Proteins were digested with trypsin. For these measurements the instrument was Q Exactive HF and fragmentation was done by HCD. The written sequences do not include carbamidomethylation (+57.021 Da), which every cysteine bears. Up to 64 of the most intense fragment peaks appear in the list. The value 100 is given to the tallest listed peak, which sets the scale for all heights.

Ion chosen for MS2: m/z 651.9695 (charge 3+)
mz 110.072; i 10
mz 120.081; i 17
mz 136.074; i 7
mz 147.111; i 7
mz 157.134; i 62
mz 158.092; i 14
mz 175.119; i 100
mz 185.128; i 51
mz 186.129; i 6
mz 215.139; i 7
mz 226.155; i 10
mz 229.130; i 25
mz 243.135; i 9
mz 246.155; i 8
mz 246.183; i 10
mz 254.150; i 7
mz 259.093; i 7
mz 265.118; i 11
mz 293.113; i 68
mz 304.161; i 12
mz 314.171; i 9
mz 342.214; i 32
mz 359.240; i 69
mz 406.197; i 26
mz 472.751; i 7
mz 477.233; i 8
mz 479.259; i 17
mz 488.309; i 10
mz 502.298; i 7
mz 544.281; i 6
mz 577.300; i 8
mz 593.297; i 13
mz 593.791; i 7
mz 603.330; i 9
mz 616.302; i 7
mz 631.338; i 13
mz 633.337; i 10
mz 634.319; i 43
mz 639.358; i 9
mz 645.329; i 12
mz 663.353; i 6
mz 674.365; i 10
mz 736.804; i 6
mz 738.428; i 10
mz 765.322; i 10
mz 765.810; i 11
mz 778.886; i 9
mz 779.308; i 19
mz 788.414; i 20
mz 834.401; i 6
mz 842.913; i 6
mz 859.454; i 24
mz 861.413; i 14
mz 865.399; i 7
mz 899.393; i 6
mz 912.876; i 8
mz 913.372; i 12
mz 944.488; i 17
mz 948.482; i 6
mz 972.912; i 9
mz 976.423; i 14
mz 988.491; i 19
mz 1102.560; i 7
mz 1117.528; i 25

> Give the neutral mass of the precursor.
Evaluating 3 × (m/z − 1.00728) gives 1952.887 Da.

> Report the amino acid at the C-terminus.
Arginine (R).

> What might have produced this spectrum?
HLEVPCELDSETSQGPR (almost certain)

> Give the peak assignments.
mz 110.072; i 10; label immonium H
mz 120.081; i 17; label unknown
mz 136.074; i 7; label unknown
mz 147.111; i 7; label unknown
mz 157.134; i 62; label unknown
mz 158.092; i 14; label y1-NH3
mz 175.119; i 100; label y1
mz 185.128; i 51; label unknown
mz 186.129; i 6; label unknown
mz 215.139; i 7; label unknown
mz 226.155; i 10; label unknown
mz 229.130; i 25; label y4²⁺
mz 243.135; i 9; label unknown
mz 246.155; i 8; label unknown
mz 246.183; i 10; label unknown
mz 254.150; i 7; label unknown
mz 259.093; i 7; label unknown
mz 265.118; i 11; label unknown
mz 293.113; i 68; label unknown
mz 304.161; i 12; label unknown
mz 314.171; i 9; label unknown
mz 342.214; i 32; label unknown
mz 359.240; i 69; label unknown
mz 406.197; i 26; label unknown
mz 472.751; i 7; label unknown
mz 477.233; i 8; label unknown
mz 479.259; i 17; label b4
mz 488.309; i 10; label unknown
mz 502.298; i 7; label unknown
mz 544.281; i 6; label y5
mz 577.300; i 8; label unknown
mz 593.297; i 13; label unknown
mz 593.791; i 7; label unknown
mz 603.330; i 9; label unknown
mz 616.302; i 7; label unknown
mz 631.338; i 13; label unknown
mz 633.337; i 10; label unknown
mz 634.319; i 43; label unknown
mz 639.358; i 9; label unknown
mz 645.329; i 12; label y6
mz 663.353; i 6; label unknown
mz 674.365; i 10; label unknown
mz 736.804; i 6; label unknown
mz 738.428; i 10; label unknown
mz 765.322; i 10; label unknown
mz 765.810; i 11; label unknown
mz 778.886; i 9; label unknown
mz 779.308; i 19; label unknown
mz 788.414; i 20; label unknown
mz 834.401; i 6; label unknown
mz 842.913; i 6; label unknown
mz 859.454; i 24; label unknown
mz 861.413; i 14; label y8
mz 865.399; i 7; label b7
mz 899.393; i 6; label unknown
mz 912.876; i 8; label unknown
mz 913.372; i 12; label unknown
mz 944.488; i 17; label unknown
mz 948.482; i 6; label unknown
mz 972.912; i 9; label unknown
mz 976.423; i 14; label y9
mz 988.491; i 19; label unknown
mz 1102.560; i 7; label unknown
mz 1117.528; i 25; label unknown

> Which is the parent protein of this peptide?
Tankyrase 1 binding protein 1 (TNKS1BP1, A0A3Q1N4H7), residues 1379 to 1395.